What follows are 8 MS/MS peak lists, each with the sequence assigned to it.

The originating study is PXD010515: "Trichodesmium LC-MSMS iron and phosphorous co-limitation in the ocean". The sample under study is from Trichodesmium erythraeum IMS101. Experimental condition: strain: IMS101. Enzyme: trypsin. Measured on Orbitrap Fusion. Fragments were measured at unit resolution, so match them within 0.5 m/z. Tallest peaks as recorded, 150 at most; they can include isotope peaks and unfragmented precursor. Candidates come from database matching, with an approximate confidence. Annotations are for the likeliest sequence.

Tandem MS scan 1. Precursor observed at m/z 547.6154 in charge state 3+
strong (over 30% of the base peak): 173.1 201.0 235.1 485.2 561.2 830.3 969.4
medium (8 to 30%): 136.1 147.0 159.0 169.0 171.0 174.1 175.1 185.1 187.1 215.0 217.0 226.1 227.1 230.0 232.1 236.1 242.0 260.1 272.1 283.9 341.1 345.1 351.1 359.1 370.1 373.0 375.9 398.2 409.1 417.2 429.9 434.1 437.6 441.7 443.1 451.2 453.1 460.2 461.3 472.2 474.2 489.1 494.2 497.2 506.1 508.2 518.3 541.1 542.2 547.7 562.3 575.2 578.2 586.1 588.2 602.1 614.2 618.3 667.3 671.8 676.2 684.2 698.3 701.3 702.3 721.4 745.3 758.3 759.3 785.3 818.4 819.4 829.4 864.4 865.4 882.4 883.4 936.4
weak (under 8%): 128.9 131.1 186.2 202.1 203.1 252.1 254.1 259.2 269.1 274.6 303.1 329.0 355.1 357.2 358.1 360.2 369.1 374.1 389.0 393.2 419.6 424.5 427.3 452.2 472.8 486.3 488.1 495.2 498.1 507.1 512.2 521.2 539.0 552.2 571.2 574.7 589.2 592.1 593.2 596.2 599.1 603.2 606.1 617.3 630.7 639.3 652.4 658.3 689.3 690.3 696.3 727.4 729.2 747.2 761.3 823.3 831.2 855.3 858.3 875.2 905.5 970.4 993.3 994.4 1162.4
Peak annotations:
| m/z | ion |
|---|---|
| 147.0 | y1 |
| 561.2 | y5 |
| 698.3 | y6 |
| 785.3 | y7 |
| 882.4 | y8 |
| 441.7 | y8 2+ |
| 969.4 | y9 |
| 485.2 | y9 2+ |
| 614.2 | y12 2+ |
| 671.8 | y13 2+ |
| 201.0 | b2 |
| 472.2 | b10 2+ |
| 173.1 | a2 |
| 272.1 | a3 |
| 562.3 | y5 isotope |
| 883.4 | y8 isotope |
| 970.4 | y9 isotope |
Best hit: SLVDSGISPSHPAM(+15.99)VK (secure)
Theoretical neutral mass: 1639.8240 Da
Share of listed intensity explained: 25%
Taxon: Trichodesmium erythraeum

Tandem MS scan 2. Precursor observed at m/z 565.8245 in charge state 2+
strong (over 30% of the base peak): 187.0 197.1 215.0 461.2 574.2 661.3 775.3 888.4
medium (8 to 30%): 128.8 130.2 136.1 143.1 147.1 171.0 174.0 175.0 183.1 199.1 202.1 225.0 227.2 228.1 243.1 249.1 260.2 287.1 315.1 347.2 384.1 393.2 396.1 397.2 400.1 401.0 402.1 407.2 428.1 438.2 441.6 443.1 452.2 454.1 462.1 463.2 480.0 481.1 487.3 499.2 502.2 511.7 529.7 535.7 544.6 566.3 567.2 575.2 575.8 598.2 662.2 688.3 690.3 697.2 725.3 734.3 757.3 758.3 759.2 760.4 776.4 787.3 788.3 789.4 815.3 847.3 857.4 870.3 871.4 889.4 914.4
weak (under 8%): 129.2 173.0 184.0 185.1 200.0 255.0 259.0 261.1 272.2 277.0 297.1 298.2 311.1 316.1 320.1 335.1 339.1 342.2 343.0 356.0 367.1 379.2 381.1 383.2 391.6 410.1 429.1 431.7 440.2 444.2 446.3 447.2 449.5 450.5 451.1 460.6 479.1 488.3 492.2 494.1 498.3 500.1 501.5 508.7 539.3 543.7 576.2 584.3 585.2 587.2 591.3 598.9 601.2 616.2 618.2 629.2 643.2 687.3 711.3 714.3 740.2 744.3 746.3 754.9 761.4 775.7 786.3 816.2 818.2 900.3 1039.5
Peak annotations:
| m/z | ion |
|---|---|
| 147.1 | y1 |
| 260.2 | y2 |
| 347.2 | y3 |
| 461.2 | y4 |
| 574.2 | y5 |
| 661.3 | y6 |
| 775.3 | y7 |
| 888.4 | y8 |
| 243.1 | b2 |
| 871.4 | b8 |
| 757.3 | y7-H2O |
| 758.3 | y7-NH3 |
| 225.0 | b2-H2O |
| 452.2 | b4-H2O |
| 539.3 | b5-H2O |
| 215.0 | a2 |
| 462.1 | y4 isotope |
| 575.2 | y5 isotope |
| 662.2 | y6 isotope |
| 759.2 | y7-NH3 isotope |
| 889.4 | y8 isotope |
Best hit: ELLNSINSLK (secure)
Theoretical neutral mass: 1129.6343 Da
Share of listed intensity explained: 31%
Taxon: Trichodesmium erythraeum

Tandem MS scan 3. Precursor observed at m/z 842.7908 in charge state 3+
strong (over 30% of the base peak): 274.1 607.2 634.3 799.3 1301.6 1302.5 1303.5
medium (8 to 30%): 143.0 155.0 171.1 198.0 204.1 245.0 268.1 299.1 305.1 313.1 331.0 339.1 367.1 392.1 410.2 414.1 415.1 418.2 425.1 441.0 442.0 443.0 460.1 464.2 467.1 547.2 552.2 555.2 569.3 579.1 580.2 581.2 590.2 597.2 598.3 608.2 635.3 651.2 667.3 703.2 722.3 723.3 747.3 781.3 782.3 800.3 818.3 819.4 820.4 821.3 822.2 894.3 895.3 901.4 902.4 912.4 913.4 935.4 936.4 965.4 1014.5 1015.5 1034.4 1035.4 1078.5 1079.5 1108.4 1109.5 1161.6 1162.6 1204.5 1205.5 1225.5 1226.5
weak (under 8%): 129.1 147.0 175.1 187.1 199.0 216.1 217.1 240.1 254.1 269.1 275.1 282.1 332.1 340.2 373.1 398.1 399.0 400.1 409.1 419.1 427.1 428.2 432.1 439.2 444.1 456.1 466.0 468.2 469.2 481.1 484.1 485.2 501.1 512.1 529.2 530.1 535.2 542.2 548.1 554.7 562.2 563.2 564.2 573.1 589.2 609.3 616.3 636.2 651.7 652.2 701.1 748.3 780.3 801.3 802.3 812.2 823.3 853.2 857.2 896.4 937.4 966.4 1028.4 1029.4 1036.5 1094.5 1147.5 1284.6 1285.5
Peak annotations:
| m/z | ion |
|---|---|
| 175.1 | y1 |
| 274.1 | y2 |
| 460.1 | y4 |
| 607.2 | y5 |
| 722.3 | y6 |
| 821.3 | y7 |
| 935.4 | y8 |
| 1034.4 | y9 |
| 1147.5 | y10 |
| 1204.5 | y11 |
| 1301.6 | y12 |
| 651.2 | y12 2+ |
| 965.4 | y18 2+ |
| 299.1 | b3 |
| 427.1 | b4 |
| 484.1 | b5 |
| 597.2 | b6 |
| 799.3 | b8 |
| 912.4 | b9 |
| 747.3 | b15 2+ |
| 282.1 | b3-NH3 |
| 409.1 | b4-H2O |
| 467.1 | b5-NH3 |
| 580.2 | b6-NH3 |
| 667.3 | b7-NH3 |
| 781.3 | b8-H2O |
| 1109.5 | b11-NH3 |
| 569.3 | a6 |
| 608.2 | y5 isotope |
| 723.3 | y6 isotope |
| 800.3 | b8 isotope |
| 913.4 | b9 isotope |
| 1035.4 | y9 isotope |
| 1205.5 | y11 isotope |
Best hit: QGIQGISDIITVPGLVNVDFADVR (secure)
Theoretical neutral mass: 2525.3490 Da
Share of listed intensity explained: 35%
Taxon: Trichodesmium erythraeum

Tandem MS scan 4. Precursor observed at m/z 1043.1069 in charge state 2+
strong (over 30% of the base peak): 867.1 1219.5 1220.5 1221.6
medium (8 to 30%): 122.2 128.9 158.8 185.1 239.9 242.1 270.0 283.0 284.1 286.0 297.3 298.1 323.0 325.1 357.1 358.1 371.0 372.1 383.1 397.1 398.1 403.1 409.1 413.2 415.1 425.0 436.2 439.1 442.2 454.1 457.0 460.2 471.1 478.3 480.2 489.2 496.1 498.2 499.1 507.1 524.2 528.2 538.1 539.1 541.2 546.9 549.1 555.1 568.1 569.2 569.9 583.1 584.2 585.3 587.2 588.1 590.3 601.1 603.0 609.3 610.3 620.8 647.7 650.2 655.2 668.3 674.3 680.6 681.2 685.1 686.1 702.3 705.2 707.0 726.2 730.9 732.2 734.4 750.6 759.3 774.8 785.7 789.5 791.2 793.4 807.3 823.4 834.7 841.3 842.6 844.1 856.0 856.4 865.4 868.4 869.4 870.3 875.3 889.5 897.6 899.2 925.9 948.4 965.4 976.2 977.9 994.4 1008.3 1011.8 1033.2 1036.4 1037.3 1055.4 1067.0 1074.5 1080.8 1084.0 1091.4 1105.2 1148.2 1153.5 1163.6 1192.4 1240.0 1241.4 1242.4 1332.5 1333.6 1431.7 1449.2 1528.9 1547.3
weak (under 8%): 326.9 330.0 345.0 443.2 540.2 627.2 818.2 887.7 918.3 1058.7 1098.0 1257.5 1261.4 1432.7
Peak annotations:
| m/z | ion |
|---|---|
| 498.2 | y4 |
| 627.2 | y5 |
| 726.2 | y6 |
| 823.4 | y7 |
| 1008.3 | y9 |
| 1219.5 | y11 |
| 1332.5 | y12 |
| 1431.7 | y13 |
| 185.1 | b2 |
| 284.1 | b3 |
| 413.2 | b4 |
| 541.2 | b5 |
| 480.2 | y4-H2O |
| 524.2 | b5-NH3 |
| 1220.5 | y11 isotope |
| 1333.6 | y12 isotope |
| 1432.7 | y13 isotope |
Best hit: LAVEQIVIPNGQPVELLPR (probable)
Theoretical neutral mass: 2084.1994 Da
Share of listed intensity explained: 19%
Taxon: Trichodesmium erythraeum

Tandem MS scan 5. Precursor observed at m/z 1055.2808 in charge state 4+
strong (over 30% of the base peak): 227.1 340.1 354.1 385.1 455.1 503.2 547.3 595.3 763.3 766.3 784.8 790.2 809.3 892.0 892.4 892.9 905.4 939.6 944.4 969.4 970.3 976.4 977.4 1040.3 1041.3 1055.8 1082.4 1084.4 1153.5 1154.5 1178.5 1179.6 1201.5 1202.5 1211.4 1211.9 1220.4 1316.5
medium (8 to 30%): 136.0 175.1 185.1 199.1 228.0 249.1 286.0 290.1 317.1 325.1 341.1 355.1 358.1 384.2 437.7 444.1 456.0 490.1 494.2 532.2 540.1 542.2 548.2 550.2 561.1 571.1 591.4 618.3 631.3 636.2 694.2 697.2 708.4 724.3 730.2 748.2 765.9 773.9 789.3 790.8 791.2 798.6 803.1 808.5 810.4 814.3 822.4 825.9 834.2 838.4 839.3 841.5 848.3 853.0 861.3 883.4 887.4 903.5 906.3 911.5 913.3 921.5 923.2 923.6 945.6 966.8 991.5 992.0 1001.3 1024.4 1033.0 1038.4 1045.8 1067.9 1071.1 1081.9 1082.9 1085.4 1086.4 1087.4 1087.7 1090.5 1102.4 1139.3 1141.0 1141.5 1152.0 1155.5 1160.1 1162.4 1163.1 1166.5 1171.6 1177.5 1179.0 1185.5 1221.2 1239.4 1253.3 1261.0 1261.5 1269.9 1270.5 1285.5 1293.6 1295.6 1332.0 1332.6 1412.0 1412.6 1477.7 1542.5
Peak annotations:
| m/z | ion |
|---|---|
| 175.1 | y1 |
| 290.1 | y2 |
| 490.1 | y4 |
| 547.3 | y5 |
| 618.3 | y6 |
| 969.4 | y9 |
| 1040.3 | y10 |
| 1153.5 | y11 |
| 286.0 | b2 |
| 385.1 | b3 |
| 595.3 | b5 |
| 708.4 | b6 |
| 822.4 | b7 |
| 1086.4 | b9 |
| 1201.5 | b10 |
| 892.0 | b15 2+ |
| 1141.0 | b20 2+ |
| 784.8 | b21 3+ |
| 1220.4 | b22 2+ |
| 1084.4 | y21 2+ or b19 2+ |
| 1412.6 | b12 or b26 2+ |
| 136.0 | Y immonium |
| 1041.3 | y10 isotope |
| 1087.4 | b9 isotope |
| 1154.5 | y11 isotope |
| 1202.5 | b10 isotope |
Best hit: REVPILNTYDNPEKIPTADNASVVADEILAGFM(+15.99)AGSIDR (secure)
Theoretical neutral mass: 4217.0951 Da
Share of listed intensity explained: 21%
Taxon: Trichodesmium erythraeum

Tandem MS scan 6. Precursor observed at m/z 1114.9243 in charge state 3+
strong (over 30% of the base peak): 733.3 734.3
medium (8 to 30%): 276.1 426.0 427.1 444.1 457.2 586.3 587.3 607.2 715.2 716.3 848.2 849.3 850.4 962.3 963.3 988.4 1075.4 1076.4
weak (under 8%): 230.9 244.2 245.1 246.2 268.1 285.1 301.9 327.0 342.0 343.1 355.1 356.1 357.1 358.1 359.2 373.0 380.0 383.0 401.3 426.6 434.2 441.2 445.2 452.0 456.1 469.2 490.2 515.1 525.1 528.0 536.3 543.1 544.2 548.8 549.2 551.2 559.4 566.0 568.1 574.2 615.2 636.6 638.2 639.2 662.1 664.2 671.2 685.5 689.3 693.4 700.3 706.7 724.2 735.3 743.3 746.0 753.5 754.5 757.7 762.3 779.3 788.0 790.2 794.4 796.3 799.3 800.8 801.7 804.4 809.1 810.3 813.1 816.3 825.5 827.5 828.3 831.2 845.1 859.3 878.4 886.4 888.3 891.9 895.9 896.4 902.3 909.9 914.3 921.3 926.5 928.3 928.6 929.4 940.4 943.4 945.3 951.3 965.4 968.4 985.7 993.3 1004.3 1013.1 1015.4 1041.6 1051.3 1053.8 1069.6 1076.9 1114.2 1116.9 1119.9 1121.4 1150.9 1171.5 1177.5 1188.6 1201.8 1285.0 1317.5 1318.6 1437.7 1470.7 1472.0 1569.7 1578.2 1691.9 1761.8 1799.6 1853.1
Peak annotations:
| m/z | ion |
|---|---|
| 276.1 | y2 |
| 549.2 | y5 |
| 733.3 | y7 |
| 848.2 | y8 |
| 962.3 | y9 |
| 1075.4 | y10 |
| 1188.6 | y11 |
| 1317.5 | y12 |
| 230.9 | b2 |
| 301.9 | b3 |
| 373.0 | b4 |
| 444.1 | b5 |
| 543.1 | b6 |
| 940.4 | b10 |
| 1470.7 | b15 |
| 1569.7 | b16 |
| 715.2 | y7-H2O |
| 716.3 | y7-NH3 |
| 1171.5 | y11-NH3 |
| 355.1 | b4-H2O |
| 426.0 | b5-H2O |
| 525.1 | b6-H2O |
| 638.2 | b7-H2O |
| 1076.4 | y20-NH3 2+ or y20-H2O 2+ |
| 734.3 | y7 isotope |
| 849.3 | y8 isotope |
| 963.3 | y9 isotope |
Best hit: TEAAAVLGNLAYKPAVPFLVELLNDPSSGETR (probable)
Theoretical neutral mass: 3341.7507 Da
Share of listed intensity explained: 36%
Taxon: Trichodesmium erythraeum

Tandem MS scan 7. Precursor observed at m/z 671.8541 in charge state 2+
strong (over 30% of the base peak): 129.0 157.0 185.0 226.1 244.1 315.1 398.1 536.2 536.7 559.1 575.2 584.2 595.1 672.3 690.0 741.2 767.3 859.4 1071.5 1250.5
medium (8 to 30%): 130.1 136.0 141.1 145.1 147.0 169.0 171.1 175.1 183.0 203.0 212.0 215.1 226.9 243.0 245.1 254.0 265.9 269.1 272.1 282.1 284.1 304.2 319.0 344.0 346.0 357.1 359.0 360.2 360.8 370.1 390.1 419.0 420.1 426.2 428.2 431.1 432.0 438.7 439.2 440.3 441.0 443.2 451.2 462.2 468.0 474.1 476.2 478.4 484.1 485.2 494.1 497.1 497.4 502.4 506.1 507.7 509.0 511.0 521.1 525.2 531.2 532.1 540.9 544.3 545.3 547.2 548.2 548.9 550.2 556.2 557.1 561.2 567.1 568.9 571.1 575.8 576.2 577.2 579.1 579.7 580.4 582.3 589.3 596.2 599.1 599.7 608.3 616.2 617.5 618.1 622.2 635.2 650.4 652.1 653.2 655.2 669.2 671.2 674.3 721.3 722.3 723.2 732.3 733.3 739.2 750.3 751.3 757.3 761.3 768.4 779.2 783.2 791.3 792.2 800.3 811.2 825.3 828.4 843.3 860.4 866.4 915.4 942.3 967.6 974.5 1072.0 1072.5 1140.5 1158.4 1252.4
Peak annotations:
| m/z | ion |
|---|---|
| 147.0 | y1 |
| 315.1 | y3 |
| 428.2 | y4 |
| 575.2 | y5 |
| 674.3 | y6 |
| 859.4 | y8 |
| 974.5 | y9 |
| 1071.5 | y10 |
| 536.2 | y10 2+ |
| 1158.4 | y11 |
| 185.0 | b2 |
| 272.1 | b3 |
| 484.1 | b5 |
| 669.2 | b7 |
| 915.4 | b9 |
| 129.0 | y1-H2O |
| 226.1 | y2-H2O |
| 1140.5 | y11-H2O |
| 254.0 | b3-H2O |
| 652.1 | b7-NH3 |
| 750.3 | b8-H2O |
| 157.0 | a2 |
| 244.1 | y2 or a3 |
| 860.4 | y8 isotope |
Best hit: SPSPDGQVFLAPK (secure)
Theoretical neutral mass: 1341.6929 Da
Share of listed intensity explained: 27%
Taxon: Trichodesmium erythraeum

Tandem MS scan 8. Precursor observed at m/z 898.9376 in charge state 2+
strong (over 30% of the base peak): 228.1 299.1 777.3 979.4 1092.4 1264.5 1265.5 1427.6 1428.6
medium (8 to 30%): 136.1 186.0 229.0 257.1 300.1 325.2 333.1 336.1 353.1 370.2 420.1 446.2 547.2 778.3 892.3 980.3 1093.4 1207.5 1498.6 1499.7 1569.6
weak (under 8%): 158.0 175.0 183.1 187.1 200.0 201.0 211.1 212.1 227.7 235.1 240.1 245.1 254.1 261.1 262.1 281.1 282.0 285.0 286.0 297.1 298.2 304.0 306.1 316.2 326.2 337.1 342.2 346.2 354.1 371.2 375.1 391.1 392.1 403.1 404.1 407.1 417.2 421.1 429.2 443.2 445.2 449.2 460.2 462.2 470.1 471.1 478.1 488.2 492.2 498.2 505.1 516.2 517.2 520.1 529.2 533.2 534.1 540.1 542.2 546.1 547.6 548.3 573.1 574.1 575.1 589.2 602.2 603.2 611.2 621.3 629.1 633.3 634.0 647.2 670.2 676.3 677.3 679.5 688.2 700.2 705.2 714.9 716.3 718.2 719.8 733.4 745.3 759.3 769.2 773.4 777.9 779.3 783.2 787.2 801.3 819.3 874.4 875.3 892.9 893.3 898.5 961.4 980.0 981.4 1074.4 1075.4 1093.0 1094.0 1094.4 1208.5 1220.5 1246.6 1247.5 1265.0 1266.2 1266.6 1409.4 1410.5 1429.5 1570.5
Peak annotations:
| m/z | ion |
|---|---|
| 175.0 | y1 |
| 262.1 | y2 |
| 333.1 | y3 |
| 446.2 | y4 |
| 547.2 | y5 |
| 676.3 | y6 |
| 777.3 | y7 |
| 892.3 | y8 |
| 979.4 | y9 |
| 1092.4 | y10 |
| 1207.5 | y11 |
| 1264.5 | y12 |
| 1427.6 | y13 |
| 1498.6 | y14 |
| 1569.6 | y15 |
| 228.1 | b2 |
| 299.1 | b3 |
| 370.2 | b4 |
| 533.2 | b5 |
| 705.2 | b7 |
| 158.0 | y1-NH3 |
| 316.2 | y3-NH3 |
| 429.2 | y4-NH3 |
| 874.4 | y8-H2O |
| 875.3 | y8-NH3 |
| 961.4 | y9-H2O |
| 1074.4 | y10-H2O |
| 1246.6 | y12-H2O |
| 211.1 | b2-NH3 |
| 281.1 | b3-H2O |
| 353.1 | b4-NH3 |
| 516.2 | b5-NH3 |
| 573.1 | b6-NH3 |
| 688.2 | b7-NH3 |
| 801.3 | b8-NH3 |
| 200.0 | a2 |
| 342.2 | a4 |
| 505.1 | a5 |
| 136.1 | Y immonium |
| 354.1 | b4-NH3 isotope |
| 371.2 | b4 isotope |
| 534.1 | b5 isotope |
| 1208.5 | y11 isotope |
| 1428.6 | y13 isotope |
| 1499.7 | y14 isotope |
| 1570.5 | y15 isotope |
Best hit: INAAYGDISDTETLASR (secure)
Theoretical neutral mass: 1795.8588 Da
Share of listed intensity explained: 63%
Taxon: Trichodesmium erythraeum